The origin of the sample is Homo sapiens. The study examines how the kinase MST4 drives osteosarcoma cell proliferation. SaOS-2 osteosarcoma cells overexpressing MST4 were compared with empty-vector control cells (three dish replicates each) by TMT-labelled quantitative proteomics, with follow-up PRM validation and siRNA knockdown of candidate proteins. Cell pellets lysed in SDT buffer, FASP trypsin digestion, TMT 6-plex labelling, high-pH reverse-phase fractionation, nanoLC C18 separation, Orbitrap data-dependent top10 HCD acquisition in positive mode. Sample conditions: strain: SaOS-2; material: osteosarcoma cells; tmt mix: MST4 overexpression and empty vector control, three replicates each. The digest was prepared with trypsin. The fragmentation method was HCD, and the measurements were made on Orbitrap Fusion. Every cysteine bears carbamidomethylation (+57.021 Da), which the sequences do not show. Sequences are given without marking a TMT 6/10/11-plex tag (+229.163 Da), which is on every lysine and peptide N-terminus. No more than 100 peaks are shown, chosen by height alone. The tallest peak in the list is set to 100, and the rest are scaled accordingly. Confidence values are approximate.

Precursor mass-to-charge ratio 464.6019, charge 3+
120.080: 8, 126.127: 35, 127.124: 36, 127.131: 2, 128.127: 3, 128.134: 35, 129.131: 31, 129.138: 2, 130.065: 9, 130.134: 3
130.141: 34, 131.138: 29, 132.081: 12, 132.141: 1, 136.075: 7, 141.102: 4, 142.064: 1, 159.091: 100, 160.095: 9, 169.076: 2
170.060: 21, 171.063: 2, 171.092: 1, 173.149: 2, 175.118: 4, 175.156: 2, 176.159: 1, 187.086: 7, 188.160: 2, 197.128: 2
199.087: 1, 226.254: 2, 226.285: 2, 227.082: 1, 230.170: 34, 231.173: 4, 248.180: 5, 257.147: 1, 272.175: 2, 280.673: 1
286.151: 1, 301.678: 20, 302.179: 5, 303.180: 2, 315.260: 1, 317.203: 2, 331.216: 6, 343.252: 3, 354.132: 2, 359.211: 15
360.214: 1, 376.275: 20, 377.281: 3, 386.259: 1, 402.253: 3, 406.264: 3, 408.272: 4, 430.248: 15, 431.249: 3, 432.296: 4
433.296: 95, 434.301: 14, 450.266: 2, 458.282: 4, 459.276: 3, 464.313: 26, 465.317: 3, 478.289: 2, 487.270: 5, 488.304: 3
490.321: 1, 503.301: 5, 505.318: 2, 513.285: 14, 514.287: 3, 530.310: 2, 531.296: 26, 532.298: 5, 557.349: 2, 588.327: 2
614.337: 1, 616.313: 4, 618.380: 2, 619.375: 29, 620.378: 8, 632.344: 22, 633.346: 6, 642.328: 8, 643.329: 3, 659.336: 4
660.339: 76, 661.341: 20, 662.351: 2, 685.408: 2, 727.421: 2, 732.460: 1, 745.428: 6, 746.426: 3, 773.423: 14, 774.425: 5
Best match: EATELWGK
Chance of being right: 99%
Monoisotopic mass: 1390.7862 Da | Error: -1.7 ppm | Bond coverage: 7 of 7 | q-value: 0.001 | Protein match: Retinoid-inducible serine carboxypeptidase (SCPEP1, Q9HB40) | Taxon: Homo sapiens | Measured neutral mass: 1390.784 Da
Identified fragments: 126.127 tag reporter, 127.124 tag reporter, 127.131 tag reporter, 128.127 tag reporter, 128.134 tag reporter, 129.131 tag reporter, 129.138 tag reporter, 130.134 tag reporter, 130.141 tag reporter, 131.138 tag reporter, 132.141 tag reporter M+1, 159.091 W immonium, 160.095 W immonium M+1, 230.170 intact tag, 231.173 intact tag M+1, 301.678 y(3)-NH3^2, 302.179 y(3)-NH3^2 M+1, 331.216 a(1), 359.211 b(1), 360.214 b(1) M+1, 376.275 y(1), 377.281 y(1) M+1, 402.253 a(2), 430.248 b(2), 431.249 b(2) M+1, 433.296 y(2), 434.301 y(2) M+1, 503.301 a(3), 513.285 b(3)-H2O, 514.287 b(3)-H2O M+1, 531.296 b(3), 532.298 b(3) M+1, 619.375 y(3), 620.378 y(3) M+1, 632.344 a(4), 633.346 a(4) M+1, 642.328 b(4)-H2O, 643.329 b(4)-H2O M+1, 660.339 b(4), 661.341 b(4) M+1, 662.351 b(4) M+2, 732.460 y(4), 745.428 a(5), 746.426 a(5) M+1, 773.423 b(5), 774.425 b(5) M+1